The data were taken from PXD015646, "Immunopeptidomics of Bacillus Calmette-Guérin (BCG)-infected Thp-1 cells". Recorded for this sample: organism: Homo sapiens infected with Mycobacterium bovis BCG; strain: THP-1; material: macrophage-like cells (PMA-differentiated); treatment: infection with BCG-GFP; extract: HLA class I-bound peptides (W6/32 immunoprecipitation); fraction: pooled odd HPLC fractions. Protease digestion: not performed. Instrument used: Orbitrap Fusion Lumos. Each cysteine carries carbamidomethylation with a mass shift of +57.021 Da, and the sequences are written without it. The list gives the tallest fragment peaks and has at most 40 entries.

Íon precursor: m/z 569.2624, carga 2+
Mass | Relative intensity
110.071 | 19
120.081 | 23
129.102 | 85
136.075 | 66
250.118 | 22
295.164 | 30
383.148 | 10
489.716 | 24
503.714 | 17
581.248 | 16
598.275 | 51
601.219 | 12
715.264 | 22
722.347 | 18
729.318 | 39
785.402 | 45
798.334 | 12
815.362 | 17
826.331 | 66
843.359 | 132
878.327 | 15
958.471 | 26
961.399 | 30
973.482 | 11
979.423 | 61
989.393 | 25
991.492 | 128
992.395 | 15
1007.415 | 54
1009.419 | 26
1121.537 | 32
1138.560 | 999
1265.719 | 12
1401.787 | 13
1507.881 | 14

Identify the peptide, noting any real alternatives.
KSMNHMNYL (0.99)

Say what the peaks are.
imm. H: 110.071
imm. Y: 136.075
y2: 295.164
int(MNH): 383.148
b8²⁺: 503.714
b5-NH3: 581.248
b5: 598.275
b6: 729.318
a7: 815.362
b7-NH3: 826.331
b7: 843.359
b8-NH3: 989.393
y8-NH3: 992.395
y8: 1009.419

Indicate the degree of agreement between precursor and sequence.
Expected m/z 569.2626; deviation -0.4 ppm.